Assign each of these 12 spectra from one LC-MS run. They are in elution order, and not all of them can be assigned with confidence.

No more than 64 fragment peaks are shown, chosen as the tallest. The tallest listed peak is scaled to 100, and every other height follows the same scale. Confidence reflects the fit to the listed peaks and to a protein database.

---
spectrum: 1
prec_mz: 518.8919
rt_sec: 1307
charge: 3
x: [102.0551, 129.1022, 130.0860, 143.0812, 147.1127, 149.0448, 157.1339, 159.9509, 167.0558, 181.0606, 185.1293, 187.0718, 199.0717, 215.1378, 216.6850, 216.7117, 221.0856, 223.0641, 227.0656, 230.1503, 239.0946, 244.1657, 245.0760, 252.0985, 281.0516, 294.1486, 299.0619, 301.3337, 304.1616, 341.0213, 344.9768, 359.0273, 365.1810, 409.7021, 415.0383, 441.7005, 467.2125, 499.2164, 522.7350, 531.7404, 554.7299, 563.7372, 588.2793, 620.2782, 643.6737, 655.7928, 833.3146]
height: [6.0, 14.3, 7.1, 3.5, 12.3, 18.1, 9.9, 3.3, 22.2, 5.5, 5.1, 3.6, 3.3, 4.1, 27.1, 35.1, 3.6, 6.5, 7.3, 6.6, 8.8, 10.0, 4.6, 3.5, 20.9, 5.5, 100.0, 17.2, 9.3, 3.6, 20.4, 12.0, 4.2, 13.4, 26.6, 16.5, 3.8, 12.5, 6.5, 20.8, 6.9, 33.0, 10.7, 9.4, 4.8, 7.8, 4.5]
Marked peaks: {"102.0551": "a1+", "129.1022": "y1-H2O+", "130.0860": "y1-NH3+", "147.1127": "y1+", "227.0656": "b2-H2O+", "230.1503": "y2-CH4SO+", "245.0760": "b2+", "294.1486": "y2+", "409.7021": "y7-CH4SO++", "441.7005": "y7++", "499.2164": "y8++", "531.7404": "y9-CH4SO++", "554.7299": "y9-H2O++", "563.7372": "y9++", "588.2793": "y10-CH4SO++", "620.2782": "y10++", "655.7928": "y11++"}
What it could be:
  EDALEDTRDSEM(ox)K (0.99)

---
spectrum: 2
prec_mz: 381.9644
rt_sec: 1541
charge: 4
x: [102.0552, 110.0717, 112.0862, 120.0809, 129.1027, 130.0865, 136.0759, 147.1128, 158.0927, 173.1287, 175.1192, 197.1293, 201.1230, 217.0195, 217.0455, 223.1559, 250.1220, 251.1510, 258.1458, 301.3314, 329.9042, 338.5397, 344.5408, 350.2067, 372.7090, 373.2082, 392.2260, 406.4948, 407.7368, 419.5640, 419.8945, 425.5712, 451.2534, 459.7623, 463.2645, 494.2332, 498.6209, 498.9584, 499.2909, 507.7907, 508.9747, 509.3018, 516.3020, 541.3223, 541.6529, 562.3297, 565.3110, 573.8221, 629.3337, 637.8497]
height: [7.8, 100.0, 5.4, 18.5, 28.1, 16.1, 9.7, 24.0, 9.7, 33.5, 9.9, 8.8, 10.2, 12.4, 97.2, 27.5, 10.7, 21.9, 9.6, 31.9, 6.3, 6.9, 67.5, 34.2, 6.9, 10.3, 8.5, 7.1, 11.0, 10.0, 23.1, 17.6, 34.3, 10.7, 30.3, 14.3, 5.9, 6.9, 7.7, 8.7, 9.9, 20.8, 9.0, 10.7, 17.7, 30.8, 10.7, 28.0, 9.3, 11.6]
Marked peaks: {"110.0717": "Imm-H", "112.0862": "Imm-R-NH3", "158.0927": "y1-NH3+", "173.1287": "int LS-CO", "175.1192": "y1+", "201.1230": "int LS", "223.1559": "a2+", "251.1510": "b2+", "344.5408": "y9+++", "407.7368": "y7-NH3++", "425.5712": "y11+++", "451.2534": "y8-NH3++", "459.7623": "y8++", "463.2645": "y12+++", "494.2332": "b4+", "507.7907": "y9-NH3++", "516.3020": "y9++", "565.3110": "y10-NH3++", "573.8221": "y10++", "629.3337": "y11-NH3++", "637.8497": "y11++"}
What it could be:
  HLQDLSSRVSRAR (0.99)

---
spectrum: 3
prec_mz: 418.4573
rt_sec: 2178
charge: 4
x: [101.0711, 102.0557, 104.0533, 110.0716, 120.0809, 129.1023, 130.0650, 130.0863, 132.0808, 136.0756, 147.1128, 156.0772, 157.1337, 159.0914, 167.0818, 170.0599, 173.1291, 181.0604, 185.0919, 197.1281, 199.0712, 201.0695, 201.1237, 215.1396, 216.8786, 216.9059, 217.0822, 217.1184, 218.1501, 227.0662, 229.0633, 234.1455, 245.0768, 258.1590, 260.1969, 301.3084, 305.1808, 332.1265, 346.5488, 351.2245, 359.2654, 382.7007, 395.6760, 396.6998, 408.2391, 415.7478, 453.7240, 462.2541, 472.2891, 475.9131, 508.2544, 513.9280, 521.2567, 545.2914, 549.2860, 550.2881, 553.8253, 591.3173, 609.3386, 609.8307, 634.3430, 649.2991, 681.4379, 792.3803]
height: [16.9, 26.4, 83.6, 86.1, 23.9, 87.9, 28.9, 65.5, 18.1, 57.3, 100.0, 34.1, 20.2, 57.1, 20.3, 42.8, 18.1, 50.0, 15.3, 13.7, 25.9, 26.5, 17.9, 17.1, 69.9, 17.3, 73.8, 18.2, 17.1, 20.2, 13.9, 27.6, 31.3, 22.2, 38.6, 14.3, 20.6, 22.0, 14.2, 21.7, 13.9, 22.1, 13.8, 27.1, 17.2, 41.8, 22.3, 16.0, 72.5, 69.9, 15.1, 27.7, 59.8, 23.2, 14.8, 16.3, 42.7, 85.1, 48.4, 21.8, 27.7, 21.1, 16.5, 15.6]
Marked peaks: {"101.0711": "Imm-Q", "102.0557": "Imm-E", "104.0533": "Imm-M", "110.0716": "Imm-H", "129.1023": "y1-H2O+", "130.0863": "y1-NH3+", "147.1128": "y1+", "159.0914": "Imm-W", "201.1237": "y2-NH3+", "218.1501": "y2+", "229.0633": "b2-NH3+", "305.1808": "y3+", "475.9131": "y12+++", "513.9280": "y13+++", "521.2567": "y5+", "634.3430": "y6+"}
What it could be:
  MNPRQWSHISESAK (0.99)

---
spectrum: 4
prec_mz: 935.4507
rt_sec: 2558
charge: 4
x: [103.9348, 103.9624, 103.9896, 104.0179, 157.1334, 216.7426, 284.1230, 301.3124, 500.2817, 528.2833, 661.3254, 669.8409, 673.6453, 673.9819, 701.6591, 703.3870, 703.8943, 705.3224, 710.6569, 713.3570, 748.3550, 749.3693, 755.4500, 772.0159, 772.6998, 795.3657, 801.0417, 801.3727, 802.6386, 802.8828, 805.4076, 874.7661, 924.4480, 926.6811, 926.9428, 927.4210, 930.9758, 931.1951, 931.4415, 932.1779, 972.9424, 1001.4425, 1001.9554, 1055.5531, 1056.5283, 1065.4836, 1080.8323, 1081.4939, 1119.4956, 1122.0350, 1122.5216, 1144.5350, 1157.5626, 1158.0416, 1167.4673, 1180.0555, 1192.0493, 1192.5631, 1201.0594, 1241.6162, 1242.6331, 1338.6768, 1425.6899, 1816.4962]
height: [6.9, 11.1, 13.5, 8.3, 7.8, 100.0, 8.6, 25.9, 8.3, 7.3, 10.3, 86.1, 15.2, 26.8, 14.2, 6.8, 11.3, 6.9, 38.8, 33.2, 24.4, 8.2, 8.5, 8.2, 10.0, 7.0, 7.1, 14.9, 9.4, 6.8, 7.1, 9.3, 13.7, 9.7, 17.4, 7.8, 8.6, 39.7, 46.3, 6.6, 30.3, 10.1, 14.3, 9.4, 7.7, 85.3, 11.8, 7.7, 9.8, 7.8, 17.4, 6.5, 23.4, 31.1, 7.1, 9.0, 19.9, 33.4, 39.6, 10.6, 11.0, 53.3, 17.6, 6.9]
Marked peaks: {"157.1334": "a2+", "284.1230": "int PGE", "500.2817": "y5+", "528.2833": "y10++", "661.3254": "y13-NH3++", "669.8409": "y13++", "710.6569": "b20+++", "713.3570": "y14++", "748.3550": "b21+++", "755.4500": "y7+", "801.0417": "b23+++", "801.3727": "b23+++ isotope", "805.4076": "y16++", "931.1951": "precursor-NH3++++", "931.4415": "precursor-NH3++++ isotope", "972.9424": "b18++", "1001.4425": "b19++", "1055.5531": "y10+", "1065.4836": "b20++", "1119.4956": "b10+", "1122.0350": "b21++", "1192.0493": "b23-H2O++", "1201.0594": "b23++", "1241.6162": "y12+", "1338.6768": "y13+"}
What it could be:
  ALSFDNRGEEHRASSATDGQLASPGENGEVRPGQAK (0.90)

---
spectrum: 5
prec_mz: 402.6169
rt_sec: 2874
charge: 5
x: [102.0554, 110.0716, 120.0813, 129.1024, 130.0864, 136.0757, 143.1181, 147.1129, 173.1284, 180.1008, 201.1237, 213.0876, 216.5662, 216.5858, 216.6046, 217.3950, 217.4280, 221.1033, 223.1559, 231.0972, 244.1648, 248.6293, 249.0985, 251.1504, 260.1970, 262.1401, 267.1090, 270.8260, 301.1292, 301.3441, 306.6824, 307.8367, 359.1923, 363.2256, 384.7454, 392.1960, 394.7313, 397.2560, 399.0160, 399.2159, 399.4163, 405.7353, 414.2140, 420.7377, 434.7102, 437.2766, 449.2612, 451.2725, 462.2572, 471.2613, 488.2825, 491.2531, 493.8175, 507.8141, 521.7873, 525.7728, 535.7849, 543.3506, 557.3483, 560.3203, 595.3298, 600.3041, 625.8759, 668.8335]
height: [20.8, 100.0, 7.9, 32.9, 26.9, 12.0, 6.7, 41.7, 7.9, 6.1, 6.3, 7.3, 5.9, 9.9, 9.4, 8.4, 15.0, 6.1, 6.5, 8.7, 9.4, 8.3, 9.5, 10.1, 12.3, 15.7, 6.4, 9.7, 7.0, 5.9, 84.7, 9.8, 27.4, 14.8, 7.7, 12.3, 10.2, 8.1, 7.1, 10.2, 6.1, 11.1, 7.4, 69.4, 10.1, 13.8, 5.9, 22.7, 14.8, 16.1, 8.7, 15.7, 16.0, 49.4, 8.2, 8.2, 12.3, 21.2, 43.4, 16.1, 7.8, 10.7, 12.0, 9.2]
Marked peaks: {"102.0554": "Imm-E", "110.0716": "Imm-H", "129.1024": "y1-H2O+", "130.0864": "y1-NH3+", "136.0757": "Imm-Y", "147.1129": "y1+", "213.0876": "int TE-H2O", "223.1559": "int HI-CO", "231.0972": "int TE", "249.0985": "int EH-H2O", "251.1504": "int HI", "260.1970": "y2+", "267.1090": "int EH", "270.8260": "y6+++", "301.1292": "int YH", "306.6824": "b5++", "363.2256": "b6++", "397.2560": "y3+", "399.0160": "precursor-H2O^5", "399.2159": "precursor-NH3^5", "399.4163": "precursor-NH3^5 isotope", "405.7353": "y6++", "414.2140": "int HIY", "420.7377": "b7++", "462.2572": "b8-H2O++", "471.2613": "b8++", "525.7728": "y8-H2O++", "535.7849": "b9++", "560.3203": "y4+", "595.3298": "b5-NH3+", "600.3041": "b10++", "668.8335": "b11++"}
What it could be:
  ARRIDLDTEEHIYHLK (0.99)

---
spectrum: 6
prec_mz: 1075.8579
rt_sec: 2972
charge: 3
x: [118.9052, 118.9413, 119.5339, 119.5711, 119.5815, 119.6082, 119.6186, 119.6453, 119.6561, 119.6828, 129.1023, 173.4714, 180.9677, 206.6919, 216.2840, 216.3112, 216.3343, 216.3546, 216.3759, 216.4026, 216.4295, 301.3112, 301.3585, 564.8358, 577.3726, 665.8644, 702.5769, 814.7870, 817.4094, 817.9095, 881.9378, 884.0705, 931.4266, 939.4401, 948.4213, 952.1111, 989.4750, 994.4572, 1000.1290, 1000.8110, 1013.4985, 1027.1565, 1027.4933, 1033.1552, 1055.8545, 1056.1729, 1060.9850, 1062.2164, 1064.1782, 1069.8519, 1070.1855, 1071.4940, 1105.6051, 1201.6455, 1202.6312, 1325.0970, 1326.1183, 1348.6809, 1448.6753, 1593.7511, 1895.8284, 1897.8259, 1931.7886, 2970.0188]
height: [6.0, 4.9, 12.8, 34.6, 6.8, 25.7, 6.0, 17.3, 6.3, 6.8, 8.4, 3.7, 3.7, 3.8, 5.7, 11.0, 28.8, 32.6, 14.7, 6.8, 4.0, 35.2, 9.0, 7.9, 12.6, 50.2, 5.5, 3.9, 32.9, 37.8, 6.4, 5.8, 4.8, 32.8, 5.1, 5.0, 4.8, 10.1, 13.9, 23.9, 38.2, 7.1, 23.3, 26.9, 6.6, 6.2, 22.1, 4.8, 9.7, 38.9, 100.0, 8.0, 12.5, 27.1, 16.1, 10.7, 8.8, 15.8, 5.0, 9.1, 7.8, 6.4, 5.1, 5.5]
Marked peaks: {"129.1023": "y1-H2O+", "564.8358": "b10++", "577.3726": "y5+", "665.8644": "b12++", "817.4094": "b15++", "817.9095": "b15++ isotope", "881.9378": "b16++", "939.4401": "b17++", "948.4213": "y16++", "994.4572": "b18-H2O++", "1000.1290": "y26+++", "1060.9850": "b19++", "1069.8519": "precursor-H2O+++", "1070.1855": "precursor-NH3+++", "1105.6051": "y9+", "1202.6312": "y10-H2O+", "1325.0970": "b23++", "1348.6809": "y11+", "1895.8284": "y16+"}
What it could be:
  VKPPRPRAPESDMGDEDQDQERDAVFLK (0.90)

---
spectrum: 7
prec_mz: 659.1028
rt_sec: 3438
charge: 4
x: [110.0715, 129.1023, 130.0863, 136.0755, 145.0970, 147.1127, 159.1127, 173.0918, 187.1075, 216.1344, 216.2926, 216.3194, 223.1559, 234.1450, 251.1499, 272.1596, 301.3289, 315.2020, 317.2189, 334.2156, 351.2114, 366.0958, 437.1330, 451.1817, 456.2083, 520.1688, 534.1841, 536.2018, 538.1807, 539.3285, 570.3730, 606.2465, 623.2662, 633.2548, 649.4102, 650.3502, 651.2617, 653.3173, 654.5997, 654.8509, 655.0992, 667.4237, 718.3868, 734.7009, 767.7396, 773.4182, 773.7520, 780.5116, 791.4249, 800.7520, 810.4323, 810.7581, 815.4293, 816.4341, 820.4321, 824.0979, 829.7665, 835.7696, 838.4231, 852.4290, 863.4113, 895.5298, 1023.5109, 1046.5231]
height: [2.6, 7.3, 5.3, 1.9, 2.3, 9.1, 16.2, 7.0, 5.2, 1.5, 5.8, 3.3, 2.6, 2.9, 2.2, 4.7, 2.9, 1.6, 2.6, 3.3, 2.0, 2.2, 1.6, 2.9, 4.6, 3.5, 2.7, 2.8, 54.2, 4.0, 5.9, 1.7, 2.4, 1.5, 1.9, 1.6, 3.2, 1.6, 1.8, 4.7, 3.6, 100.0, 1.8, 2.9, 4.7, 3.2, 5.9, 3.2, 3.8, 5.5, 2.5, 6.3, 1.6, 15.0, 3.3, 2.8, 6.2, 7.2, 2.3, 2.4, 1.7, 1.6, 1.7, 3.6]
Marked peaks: {"129.1023": "y1-H2O+", "130.0863": "y1-NH3+", "136.0755": "Imm-Y", "147.1127": "y1+", "159.1127": "a2+", "187.1075": "b2+", "216.1344": "y2-H2O+", "234.1450": "y2+", "315.2020": "y3-H2O+", "570.3730": "y5-H2O+", "654.5997": "precursor-H2O++++", "654.8509": "precursor-NH3++++", "655.0992": "precursor-NH3++++ isotope", "734.7009": "b18+++", "767.7396": "b19+++", "773.4182": "y19+++", "773.7520": "y19+++ isotope", "800.7520": "b20+++", "816.4341": "y20+++", "829.7665": "b21+++", "852.4290": "b14++", "1023.5109": "b17++"}
What it could be:
  SVEYLRNNFRPQQALNDRVVSK (0.90)

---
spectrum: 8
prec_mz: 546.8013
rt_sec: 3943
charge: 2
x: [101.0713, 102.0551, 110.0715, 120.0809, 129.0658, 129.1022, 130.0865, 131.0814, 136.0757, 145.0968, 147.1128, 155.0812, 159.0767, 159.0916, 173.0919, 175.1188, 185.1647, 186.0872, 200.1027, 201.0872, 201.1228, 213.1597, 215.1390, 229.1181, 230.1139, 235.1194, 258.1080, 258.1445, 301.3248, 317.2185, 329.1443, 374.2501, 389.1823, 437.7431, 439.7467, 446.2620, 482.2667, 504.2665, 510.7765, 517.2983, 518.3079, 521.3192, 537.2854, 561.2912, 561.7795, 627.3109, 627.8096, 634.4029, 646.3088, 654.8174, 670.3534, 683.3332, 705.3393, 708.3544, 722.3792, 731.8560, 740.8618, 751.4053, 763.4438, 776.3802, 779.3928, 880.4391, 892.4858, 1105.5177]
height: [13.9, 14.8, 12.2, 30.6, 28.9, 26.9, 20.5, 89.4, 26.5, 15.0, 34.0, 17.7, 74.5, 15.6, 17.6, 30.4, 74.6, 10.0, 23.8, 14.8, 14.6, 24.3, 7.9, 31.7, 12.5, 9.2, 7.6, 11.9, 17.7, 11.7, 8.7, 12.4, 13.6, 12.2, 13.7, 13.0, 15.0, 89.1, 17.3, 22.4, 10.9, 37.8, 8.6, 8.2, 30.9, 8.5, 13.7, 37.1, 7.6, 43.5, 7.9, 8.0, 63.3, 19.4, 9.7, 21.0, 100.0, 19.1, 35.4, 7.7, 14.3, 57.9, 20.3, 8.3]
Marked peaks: {"101.0713": "Imm-Q", "102.0551": "Imm-E", "120.0809": "Imm-F", "129.1022": "y1-H2O+", "130.0865": "y1-NH3+", "147.1128": "y1+", "201.1228": "a2+", "229.1181": "b2+", "705.3393": "b6+", "763.4438": "y6+"}
What it could be:
  VETDFIQLK (0.65)
  SLEELFQVK (0.10)
  something else (0.25)

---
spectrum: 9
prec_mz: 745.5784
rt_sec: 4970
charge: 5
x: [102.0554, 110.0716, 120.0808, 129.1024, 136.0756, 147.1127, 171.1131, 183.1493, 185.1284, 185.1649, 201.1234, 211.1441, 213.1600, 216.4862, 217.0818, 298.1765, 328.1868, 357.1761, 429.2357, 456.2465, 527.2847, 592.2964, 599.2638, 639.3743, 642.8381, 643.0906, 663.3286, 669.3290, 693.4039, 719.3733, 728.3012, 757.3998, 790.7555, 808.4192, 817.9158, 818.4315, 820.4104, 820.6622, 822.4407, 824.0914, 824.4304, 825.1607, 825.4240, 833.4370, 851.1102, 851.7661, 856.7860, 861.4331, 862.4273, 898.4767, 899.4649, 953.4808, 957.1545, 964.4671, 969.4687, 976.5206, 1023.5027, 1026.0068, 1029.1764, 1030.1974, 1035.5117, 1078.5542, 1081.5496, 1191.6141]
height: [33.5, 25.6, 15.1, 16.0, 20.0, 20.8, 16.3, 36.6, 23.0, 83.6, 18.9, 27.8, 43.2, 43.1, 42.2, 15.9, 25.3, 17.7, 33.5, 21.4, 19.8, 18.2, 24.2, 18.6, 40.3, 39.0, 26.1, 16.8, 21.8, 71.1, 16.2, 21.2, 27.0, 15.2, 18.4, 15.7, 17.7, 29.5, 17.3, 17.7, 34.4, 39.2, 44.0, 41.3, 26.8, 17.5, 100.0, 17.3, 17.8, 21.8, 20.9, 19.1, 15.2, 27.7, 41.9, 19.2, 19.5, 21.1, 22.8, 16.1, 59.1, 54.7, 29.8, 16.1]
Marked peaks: {"102.0554": "Imm-E", "110.0716": "Imm-H", "129.1024": "y1-H2O+", "136.0756": "Imm-Y", "147.1127": "y1+", "185.1649": "a2+", "213.1600": "b2+", "298.1765": "int PLS", "328.1868": "b3+", "429.2357": "b4+", "599.2638": "int PLSEGD", "639.3743": "b6+", "693.4039": "y6+", "719.3733": "y19+++", "790.7555": "y21+++", "822.4407": "y7+", "824.4304": "y22+++", "856.7860": "y23+++", "953.4808": "y8+", "957.1545": "y26+++", "1029.1764": "y28+++", "1078.5542": "y19++", "1081.5496": "y9+"}
What it could be:
  VLDTPLSEGDEPTTLPAQRDLGHTVQMEGYLGRK (0.90)
Probable second peptide in the scan: ADIGVAMGIAGSDVSK (2+), giving b4+ 357.1761, b5+ 456.2465, b6+ 527.2847, y6+ 592.2964, y7+ 663.3286, y9+ 833.4370, b10+ 899.4649, y11+ 1035.5117

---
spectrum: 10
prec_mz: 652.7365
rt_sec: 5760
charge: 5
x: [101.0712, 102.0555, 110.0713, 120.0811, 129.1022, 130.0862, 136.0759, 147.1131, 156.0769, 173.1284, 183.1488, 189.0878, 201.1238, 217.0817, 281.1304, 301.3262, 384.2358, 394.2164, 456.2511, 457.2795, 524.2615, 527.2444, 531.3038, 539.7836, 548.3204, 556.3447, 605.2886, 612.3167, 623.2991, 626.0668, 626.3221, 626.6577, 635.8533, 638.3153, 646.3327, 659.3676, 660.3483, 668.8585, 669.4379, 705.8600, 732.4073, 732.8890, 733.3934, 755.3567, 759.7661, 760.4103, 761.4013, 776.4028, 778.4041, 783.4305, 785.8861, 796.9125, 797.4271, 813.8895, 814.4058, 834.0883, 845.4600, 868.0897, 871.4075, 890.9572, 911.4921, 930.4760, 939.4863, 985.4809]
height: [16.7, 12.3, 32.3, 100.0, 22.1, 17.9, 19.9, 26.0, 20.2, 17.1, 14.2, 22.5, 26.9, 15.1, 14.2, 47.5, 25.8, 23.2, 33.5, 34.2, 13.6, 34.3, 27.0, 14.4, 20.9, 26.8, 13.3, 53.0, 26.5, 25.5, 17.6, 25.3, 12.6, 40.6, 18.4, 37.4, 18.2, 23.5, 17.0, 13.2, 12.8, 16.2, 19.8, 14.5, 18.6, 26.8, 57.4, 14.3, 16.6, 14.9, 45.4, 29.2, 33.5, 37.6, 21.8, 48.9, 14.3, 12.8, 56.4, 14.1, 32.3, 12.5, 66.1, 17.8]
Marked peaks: {"101.0712": "Imm-Q", "102.0555": "Imm-E", "110.0713": "Imm-H", "120.0811": "Imm-F", "129.1022": "y1-H2O+", "130.0862": "y1-NH3+", "147.1131": "y1+", "384.2358": "b3+", "524.2615": "y13+++", "531.3038": "b4+", "623.2991": "int PGMLSH", "626.6577": "y16+++", "659.3676": "b5+", "760.4103": "b6+", "785.8861": "y13++", "834.0883": "y22+++", "890.9572": "y15++", "930.4760": "y16-H2O++", "939.4863": "y16++"}
What it could be:
  RINFQTPGMLSHPPIPITDMAEHMERLK (0.90)

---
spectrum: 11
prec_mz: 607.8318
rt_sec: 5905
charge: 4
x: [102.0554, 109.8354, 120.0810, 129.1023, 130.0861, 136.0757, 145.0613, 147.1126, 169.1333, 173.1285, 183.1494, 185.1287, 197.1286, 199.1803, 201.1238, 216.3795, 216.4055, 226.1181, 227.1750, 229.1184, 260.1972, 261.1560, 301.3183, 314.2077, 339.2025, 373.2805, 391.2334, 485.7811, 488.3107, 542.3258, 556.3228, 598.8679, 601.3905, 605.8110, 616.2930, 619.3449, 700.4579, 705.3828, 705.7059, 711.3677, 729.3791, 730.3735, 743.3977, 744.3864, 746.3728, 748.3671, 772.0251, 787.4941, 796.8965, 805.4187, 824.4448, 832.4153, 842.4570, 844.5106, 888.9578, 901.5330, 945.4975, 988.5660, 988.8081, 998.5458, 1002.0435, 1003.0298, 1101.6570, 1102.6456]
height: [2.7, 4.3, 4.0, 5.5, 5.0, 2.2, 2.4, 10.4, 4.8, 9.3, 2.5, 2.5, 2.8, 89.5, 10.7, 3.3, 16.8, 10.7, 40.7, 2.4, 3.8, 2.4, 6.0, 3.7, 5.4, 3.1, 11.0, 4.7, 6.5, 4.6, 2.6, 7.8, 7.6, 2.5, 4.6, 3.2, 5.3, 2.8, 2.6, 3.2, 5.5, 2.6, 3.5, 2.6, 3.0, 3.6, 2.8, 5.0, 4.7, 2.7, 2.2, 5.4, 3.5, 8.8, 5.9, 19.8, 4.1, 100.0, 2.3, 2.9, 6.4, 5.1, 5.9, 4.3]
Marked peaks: {"102.0554": "Imm-E", "120.0810": "Imm-F", "129.1023": "y1-H2O+", "130.0861": "y1-NH3+", "147.1126": "y1+", "173.1285": "a2+", "201.1238": "b2+", "391.2334": "y3+", "619.3449": "y5+", "730.3735": "y6-H2O+", "743.3977": "y19+++", "746.3728": "y12++", "796.8965": "y13++", "832.4153": "y14++", "888.9578": "y15++", "945.4975": "y16++", "1002.0435": "y17++"}
What it could be:
  ISPQLLLATHRFMATEVEPFK (0.99)
Probable second peptide in the scan: LLSGGSVLDIIK (2+), giving b2+ 227.1750, y2+ 260.1972, b3+ 314.2077, y3+ 373.2805, y4+ 488.3107, y5+ 601.3905, y6+ 700.4579, y7+ 787.4941, b9+ 842.4570, y8+ 844.5106, y9+ 901.5330, y10+ 988.5660, y11+ 1101.6570

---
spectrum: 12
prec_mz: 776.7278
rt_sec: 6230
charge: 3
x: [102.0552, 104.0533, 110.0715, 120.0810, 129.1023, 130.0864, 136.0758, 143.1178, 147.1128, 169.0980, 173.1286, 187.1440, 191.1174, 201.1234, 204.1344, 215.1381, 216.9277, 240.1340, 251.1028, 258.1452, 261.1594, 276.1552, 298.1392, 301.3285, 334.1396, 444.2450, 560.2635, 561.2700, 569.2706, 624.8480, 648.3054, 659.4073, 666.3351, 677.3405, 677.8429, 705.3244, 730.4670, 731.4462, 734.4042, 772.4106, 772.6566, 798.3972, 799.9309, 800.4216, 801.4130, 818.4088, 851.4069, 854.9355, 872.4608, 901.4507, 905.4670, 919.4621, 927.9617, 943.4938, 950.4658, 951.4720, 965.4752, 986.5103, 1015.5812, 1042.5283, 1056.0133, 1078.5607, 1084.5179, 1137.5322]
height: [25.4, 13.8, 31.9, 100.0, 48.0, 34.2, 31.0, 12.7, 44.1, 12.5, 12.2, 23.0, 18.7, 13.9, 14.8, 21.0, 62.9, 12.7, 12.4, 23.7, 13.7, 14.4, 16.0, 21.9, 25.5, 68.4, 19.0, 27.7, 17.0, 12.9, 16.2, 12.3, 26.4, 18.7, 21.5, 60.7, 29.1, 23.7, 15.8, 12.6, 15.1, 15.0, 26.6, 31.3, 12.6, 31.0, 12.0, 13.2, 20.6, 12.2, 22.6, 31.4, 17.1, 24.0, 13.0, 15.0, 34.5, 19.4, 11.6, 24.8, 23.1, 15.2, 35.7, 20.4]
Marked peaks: {"102.0552": "Imm-E", "104.0533": "Imm-M", "110.0715": "Imm-H", "120.0810": "Imm-F", "129.1023": "y1-H2O+", "130.0864": "y1-NH3+", "147.1128": "y1+", "240.1340": "int LGS-H2O", "258.1452": "int LGS", "560.2635": "b11-H2O++", "561.2700": "y5+", "569.2706": "b11++", "648.3054": "y6+", "666.3351": "b6+", "705.3244": "y7+", "818.4088": "y8+", "872.4608": "y17-H2O++", "965.4752": "y9+", "1078.5607": "y10+", "1137.5322": "b11+"}
What it could be:
  GQMIHVPESSAILFLGSPCVDK (0.90)

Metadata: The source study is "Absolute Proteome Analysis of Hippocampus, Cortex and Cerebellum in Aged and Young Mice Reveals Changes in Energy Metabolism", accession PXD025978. Sample source (organism): Mus musculus. Recorded for this sample: strain: C57BL/10J; extract: SDS lysate, MED FASP LysC and trypsin digest. Peptides were generated by digestion with trypsin. Fragment spectra were generated by HCD and measured on Q Exactive HF.